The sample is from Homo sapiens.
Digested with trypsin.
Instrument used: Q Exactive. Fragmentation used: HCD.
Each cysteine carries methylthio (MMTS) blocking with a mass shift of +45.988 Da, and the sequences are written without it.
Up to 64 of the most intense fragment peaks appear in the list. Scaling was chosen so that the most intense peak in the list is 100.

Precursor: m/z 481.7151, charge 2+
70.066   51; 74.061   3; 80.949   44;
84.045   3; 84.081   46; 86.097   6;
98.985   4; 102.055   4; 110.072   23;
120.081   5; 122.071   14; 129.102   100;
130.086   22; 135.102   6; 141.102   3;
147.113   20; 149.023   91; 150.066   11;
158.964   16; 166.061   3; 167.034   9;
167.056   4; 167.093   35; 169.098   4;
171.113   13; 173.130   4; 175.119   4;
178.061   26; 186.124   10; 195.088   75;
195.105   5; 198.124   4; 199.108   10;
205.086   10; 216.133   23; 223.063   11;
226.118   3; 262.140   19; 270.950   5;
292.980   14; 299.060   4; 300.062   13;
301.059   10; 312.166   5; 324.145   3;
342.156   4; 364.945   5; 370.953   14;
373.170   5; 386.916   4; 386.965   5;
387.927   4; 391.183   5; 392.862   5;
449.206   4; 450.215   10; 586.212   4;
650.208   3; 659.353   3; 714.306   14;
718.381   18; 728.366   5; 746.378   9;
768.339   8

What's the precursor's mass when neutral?
Neutral mass: 961.416 Da; formula: (m/z − 1.00728) × 2.

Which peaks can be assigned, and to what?
* 129.102 = y1-H2O+
* 195.088 = b2+
* 84.081 = imm K-NH3
* 167.093 = a2+
* 110.072 = imm H
* 130.086 = y1-NH3+
* 147.113 = y1+
* 262.140 = y2+
* 768.339 = y6+
* 120.081 = imm F
* 391.183 = y3+
* 373.170 = y3-H2O+
* 342.156 = b3+
* 102.055 = imm E
* 74.061 = imm T
* 84.045 = imm E-H2O
* 324.145 = b3-H2O+

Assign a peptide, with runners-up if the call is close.
GHFTEEDK
Est. probability: 99%
Competing matches: none found

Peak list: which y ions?
y1, y2, y3 and y6.

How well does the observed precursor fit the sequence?
The m/z calculates to 481.7143, so the error is +1.6 ppm.